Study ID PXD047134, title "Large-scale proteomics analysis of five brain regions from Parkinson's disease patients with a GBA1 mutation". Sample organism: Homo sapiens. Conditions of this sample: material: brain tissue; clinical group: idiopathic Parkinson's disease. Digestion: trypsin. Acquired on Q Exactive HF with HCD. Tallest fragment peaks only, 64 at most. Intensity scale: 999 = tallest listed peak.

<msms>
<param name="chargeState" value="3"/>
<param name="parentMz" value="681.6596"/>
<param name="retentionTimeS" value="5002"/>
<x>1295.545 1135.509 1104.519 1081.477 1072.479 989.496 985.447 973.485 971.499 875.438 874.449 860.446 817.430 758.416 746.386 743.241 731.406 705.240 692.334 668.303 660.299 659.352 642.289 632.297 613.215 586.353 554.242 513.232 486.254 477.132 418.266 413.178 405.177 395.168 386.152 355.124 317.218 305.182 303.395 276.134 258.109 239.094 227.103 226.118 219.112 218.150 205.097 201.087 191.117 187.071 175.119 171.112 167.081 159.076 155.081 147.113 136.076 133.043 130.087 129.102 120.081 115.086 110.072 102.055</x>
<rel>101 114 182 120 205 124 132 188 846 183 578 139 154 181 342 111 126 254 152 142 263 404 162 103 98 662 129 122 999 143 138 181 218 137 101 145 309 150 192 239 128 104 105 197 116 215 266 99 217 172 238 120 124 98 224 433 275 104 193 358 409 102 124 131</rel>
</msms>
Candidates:
1. FGAEPSAPGGGGSPGAC(cam)PALGTK - 99%
Formula: C87H135N25O30S | Precursor mass error: +2.1 ppm | Backbone bonds with an ion: 13 of 22 | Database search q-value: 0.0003 | From protein: Reticulon-3 (RTN3, O95197) | Residues: 18-40 | Species: Homo sapiens | Neutral mass: 2041.957 Da | Peptide ends: one end was not made by the enzyme | Residues whose order the peaks leave open: F1-G2, P5-A7, P8-G12, P18-A19, G21-T22
Identified fragments: {"imm E": 102.06, "imm F": 120.08, "y1-18": 129.10, "y1-17": 130.09, "imm C(cam)": 133.04, "y1": 147.11, "int(PG)": 155.08, "int(SA)": 159.08, "int(LG)": 171.11, "int(AE)": 201.09, "b2": 205.10, "int(APG)": 226.12, "int(EP)": 227.10, "int(GAE)": 258.11, "b3": 276.13, "y3": 305.18, "int(PGAC(cam))": 386.15, "b4": 405.18, "int(PGGGGS)": 413.18, "y4": 418.27, "y10(2+)": 486.25, "int(PGAC(cam)PA)": 554.24, "y6": 586.35, "b7-18": 642.29, "b7": 660.30, "y16(2+)": 692.33, "y7": 746.39, "y8": 817.43, "y9": 874.45, "y10": 971.50, "b12": 985.45, "b13": 1072.48}